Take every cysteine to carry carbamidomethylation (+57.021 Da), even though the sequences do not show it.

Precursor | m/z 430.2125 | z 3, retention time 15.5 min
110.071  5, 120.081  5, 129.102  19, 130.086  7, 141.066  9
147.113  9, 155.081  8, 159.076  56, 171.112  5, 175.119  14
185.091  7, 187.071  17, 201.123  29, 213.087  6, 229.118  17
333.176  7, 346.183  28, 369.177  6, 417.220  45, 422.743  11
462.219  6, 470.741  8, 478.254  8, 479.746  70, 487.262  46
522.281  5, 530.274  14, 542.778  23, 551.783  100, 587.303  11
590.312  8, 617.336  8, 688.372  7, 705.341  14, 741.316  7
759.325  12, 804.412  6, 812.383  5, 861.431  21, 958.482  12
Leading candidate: DAEERASLAGNR
Reliability: secure
Competing matches: n/a
Molecular formula: C50H85N19O21
Theoretical neutral mass: 1287.6167 Da
Cleavages seen: 10 of 11
Precursor neutral mass: 1287.616 Da
Order not shown by the fragments: G10-N11
Interpreted peaks: 175.119 y1, 346.183 y3, 417.220 y4, 617.336 y6, 688.372 y7, 422.743 y8++, 487.262 y9++, 551.783 y10++, 587.303 y11++, 187.071 b2, 759.325 b7, 478.254 y9-H2O++, 542.778 y10-H2O++, 741.316 b7-H2O, 159.076 a2, 201.123 SL internal
Likely interfering peptide: VETPGVDKEGEK, charge 3, m/z 429.89; its peaks: 147.113 y1, 229.118 b2, 333.176 y3, 462.219 y4, 590.312 y5, 705.341 y6, 804.412 y7, 861.431 y8, 958.482 y9

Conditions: Experimental condition: run type: standard. Peptide fragmentation: HCD. The sample consists of synthetic peptides.